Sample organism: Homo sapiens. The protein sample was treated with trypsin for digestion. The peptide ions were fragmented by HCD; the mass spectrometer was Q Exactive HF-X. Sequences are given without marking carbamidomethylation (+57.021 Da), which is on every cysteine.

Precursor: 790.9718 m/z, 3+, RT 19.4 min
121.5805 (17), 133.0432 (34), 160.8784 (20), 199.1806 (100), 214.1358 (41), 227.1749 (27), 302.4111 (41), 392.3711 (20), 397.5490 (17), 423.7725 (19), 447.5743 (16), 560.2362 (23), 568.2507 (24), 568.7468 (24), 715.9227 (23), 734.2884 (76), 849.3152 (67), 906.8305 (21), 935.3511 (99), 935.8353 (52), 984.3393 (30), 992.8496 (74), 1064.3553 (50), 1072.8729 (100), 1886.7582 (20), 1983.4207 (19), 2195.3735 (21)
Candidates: {"LLCN(deam)GDN(deam)DCGDQSDEANCRR": "high, 85%", "other": "very low, 15%"}
Precursor error: +1.2 ppm
Intensity explained: 65%
Organism: Homo sapiens
Order not shown by the fragments: N7-D8, G10-D11, Q12-R20
Labelled peaks: 568.25 = y9(2+) | 734.29 = y12(2+) | 849.32 = y14(2+) | 906.83 = y15(2+) | 935.35 = y16(2+) | 992.85 = y17(2+) | 1072.87 = y18(2+) | 227.17 = b2 | 1064.36 = b9 | 984.34 = y17-17(2+) | 199.18 = a2 | 133.04 = Imm-C(cam)